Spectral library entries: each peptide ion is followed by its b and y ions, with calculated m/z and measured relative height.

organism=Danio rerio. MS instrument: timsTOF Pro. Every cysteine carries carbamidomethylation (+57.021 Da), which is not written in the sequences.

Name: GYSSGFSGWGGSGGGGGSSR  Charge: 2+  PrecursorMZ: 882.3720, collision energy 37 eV
221.092/2971 b2
308.124/1957 b3
349.183/1305 y3
395.156/1449 b4
406.204/2680 y4
452.178/2463 b5
463.226/4782 y5
520.247/3188 y6
577.269/2029 y7
599.246/3332 b6
634.290/5580 y8
686.278/2898 b7
721.322/1883 y9
743.299/2680 b8
778.344/2174 y10
835.365/9999 y11
929.379/797 b9
986.400/652 b10
1021.445/652 y12
1078.466/6957 y13
1130.454/652 b12
1165.498/1957 y14
1244.497/2246 b14
1456.620/797 y17

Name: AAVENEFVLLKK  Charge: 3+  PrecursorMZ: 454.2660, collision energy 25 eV
275.208/734 y2
374.260/1017 y6 2+
388.292/2147 y3
485.235/2033 b5
495.803/2090 y8 2+
501.376/9999 y4
560.324/5366 y9 2+
600.444/2373 y5
609.858/4575 y10 2+
614.278/3108 b6
645.377/2937 y11 2+
747.513/2259 y6
761.346/508 b7
876.555/1243 y7
990.598/678 y8
1119.641/565 y9

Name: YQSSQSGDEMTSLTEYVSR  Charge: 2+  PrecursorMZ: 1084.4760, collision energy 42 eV
262.151/9999 y2
292.129/9838 b2
361.219/3086 y3
379.161/6010 b3
466.193/3881 b4
524.283/5161 y4
594.252/3830 b5
653.325/2021 y5
681.284/3244 b6
738.305/2127 b7
754.373/3352 y6
853.332/1117 b8
867.457/1223 y7
954.489/2925 y8
982.375/2446 b9
1055.537/1701 y9
1113.415/1861 b10
1186.577/532 y10
1301.495/1649 b12
1315.620/1223 y11
1414.579/1595 b13
1487.668/585 y13
1574.700/2021 y14

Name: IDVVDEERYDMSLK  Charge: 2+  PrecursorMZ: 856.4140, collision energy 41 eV
229.118/1022 b2
260.197/2419 y2
328.187/4033 b3
347.229/3225 y3
427.255/2527 b4
478.269/9999 y4
542.282/1236 b5
593.296/3386 y5
671.325/2258 b6
756.360/2151 y6
800.367/3654 b7
912.461/1774 y7
956.468/1344 b8
1041.503/2634 y8
1119.532/538 b9
1170.546/2097 y9
1234.559/1344 b10
1285.573/1451 y10
1365.599/538 b11
1384.641/538 y11
1452.631/1936 b12
1565.715/1990 b13

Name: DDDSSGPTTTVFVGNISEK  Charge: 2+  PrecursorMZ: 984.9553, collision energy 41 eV
276.155/2727 y2
346.088/7455 b3
363.187/9999 y3
433.120/9091 b4
476.271/7817 y4
520.152/4272 b5
577.174/3274 b6
590.314/5000 y5
647.336/7729 y6
674.226/4726 b7
746.404/4726 y7
775.274/3728 b8
876.322/5092 b9
893.473/4819 y8
977.369/2091 b10
992.541/818 y9
1076.438/2181 b11
1093.589/3545 y10
1194.636/1182 y11
1295.684/909 y12
1392.737/909 y13

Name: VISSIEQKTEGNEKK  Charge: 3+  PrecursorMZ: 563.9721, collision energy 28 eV
213.160/1647 b2
275.208/1189 y2
288.161/1616 y5 2+
387.224/1036 b4
404.250/1189 y3
500.308/305 b5
518.293/274 y4
531.283/884 y9 2+
558.301/305 b10 2+
575.315/671 y5
586.812/1586 b11 2+
595.804/1158 y10 2+
629.350/1219 b6
643.833/701 b12 2+
652.346/1677 y11 2+
695.862/2103 y12 2+
704.357/3293 y6
739.378/9999 y13 2+
795.920/3078 y14 2+
805.405/1555 y7
933.500/823 y8
1061.559/793 y9
1115.594/305 b10
1190.601/1158 y10